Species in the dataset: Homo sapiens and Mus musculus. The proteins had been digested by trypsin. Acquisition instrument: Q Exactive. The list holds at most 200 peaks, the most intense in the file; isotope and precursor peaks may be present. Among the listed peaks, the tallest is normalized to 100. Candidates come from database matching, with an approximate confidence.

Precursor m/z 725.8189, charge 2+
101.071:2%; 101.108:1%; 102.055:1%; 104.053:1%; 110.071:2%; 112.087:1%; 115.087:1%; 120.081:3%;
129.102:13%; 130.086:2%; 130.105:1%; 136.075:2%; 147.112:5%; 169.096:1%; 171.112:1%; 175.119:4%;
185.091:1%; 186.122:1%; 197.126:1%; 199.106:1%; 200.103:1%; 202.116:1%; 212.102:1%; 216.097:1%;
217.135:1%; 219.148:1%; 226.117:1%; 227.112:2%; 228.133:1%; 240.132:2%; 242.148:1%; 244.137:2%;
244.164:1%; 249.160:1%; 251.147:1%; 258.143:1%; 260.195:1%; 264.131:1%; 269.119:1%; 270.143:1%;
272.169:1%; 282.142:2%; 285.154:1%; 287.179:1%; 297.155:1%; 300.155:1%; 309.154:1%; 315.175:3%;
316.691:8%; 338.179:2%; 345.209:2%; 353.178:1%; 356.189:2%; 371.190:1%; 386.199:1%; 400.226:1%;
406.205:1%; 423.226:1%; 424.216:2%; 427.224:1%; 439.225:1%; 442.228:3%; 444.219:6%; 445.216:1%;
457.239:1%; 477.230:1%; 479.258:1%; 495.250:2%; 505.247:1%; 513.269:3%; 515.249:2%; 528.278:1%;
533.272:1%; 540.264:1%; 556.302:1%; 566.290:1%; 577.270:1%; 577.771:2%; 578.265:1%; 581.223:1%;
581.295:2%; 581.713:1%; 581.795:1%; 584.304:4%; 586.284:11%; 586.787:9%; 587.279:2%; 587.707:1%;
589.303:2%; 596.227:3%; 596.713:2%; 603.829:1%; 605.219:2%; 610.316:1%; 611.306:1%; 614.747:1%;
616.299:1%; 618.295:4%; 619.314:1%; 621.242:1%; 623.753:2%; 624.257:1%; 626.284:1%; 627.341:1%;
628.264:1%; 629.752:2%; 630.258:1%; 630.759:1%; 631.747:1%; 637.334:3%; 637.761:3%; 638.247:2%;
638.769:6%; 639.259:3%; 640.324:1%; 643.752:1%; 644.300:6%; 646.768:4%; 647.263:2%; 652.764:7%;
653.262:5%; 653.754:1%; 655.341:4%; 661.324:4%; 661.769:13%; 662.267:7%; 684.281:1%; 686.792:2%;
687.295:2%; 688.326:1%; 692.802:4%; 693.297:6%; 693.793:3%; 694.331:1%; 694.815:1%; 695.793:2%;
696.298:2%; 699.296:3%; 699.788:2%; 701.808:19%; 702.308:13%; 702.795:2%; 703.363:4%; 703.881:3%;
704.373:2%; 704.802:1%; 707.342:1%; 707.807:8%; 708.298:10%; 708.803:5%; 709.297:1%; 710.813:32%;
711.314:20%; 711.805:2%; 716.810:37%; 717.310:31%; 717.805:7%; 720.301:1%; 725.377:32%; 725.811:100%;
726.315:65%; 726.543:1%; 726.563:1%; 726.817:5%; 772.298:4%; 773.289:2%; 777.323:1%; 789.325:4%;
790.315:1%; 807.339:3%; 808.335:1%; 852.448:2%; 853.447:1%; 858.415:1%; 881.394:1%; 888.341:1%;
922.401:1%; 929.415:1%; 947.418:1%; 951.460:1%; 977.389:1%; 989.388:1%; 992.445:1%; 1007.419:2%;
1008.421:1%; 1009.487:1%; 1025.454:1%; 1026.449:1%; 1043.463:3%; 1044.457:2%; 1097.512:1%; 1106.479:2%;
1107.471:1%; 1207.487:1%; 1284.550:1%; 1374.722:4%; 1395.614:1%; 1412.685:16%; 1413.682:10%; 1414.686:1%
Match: unknown
Precursor neutral mass: 1449.623 Da